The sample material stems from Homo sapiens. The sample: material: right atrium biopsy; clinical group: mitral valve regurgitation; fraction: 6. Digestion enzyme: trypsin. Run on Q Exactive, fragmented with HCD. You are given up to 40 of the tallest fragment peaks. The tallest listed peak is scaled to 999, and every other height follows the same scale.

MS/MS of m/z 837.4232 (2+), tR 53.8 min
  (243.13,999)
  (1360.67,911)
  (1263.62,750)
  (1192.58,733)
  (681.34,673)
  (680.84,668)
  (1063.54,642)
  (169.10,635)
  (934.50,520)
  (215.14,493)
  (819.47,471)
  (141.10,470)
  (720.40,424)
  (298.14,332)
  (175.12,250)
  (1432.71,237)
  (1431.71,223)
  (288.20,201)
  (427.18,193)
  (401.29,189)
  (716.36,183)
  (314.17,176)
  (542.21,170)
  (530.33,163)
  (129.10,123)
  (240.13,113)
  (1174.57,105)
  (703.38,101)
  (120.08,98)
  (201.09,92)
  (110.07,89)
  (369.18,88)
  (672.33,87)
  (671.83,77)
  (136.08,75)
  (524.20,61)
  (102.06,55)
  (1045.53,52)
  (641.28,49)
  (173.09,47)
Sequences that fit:
#1 LEAPAEEDVW[+3.9949]EILR: good
Mods: oxidation to kynurenine on W10
Chemical formula: C74H116N18O26
Theoretical neutral mass: 1672.8308 Da
Bond coverage: 12 of 13
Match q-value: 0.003
Taxon: Homo sapiens
Observed mass: 1672.832 Da
Annotated peaks:
102.06	immonium E
141.10	internal-AP-CO
169.10	internal-AP
173.09	internal-EA-CO
175.12	y1
201.09	internal-EA
215.14	a2
240.13	internal-APA
243.13	b2
288.20	y2
298.14	internal-EAP
314.17	b3
369.18	internal-EAPA
401.29	y3
427.18	internal-PAEE
530.33	y4
542.21	internal-PAEED
641.28	internal-PAEEDV
671.83	y11-H2O++
672.33	y11-H2O++ M+1
680.84	y11++
681.34	y11++ M+1
703.38	y5-NH3
716.36	y12++
720.40	y5
819.47	y6
934.50	y7
1045.53	y8-H2O
1063.54	y8
1174.57	y9-H2O
1192.58	y9
1263.62	y10
1360.67	y11
1431.71	y12
1432.71	y12 M+1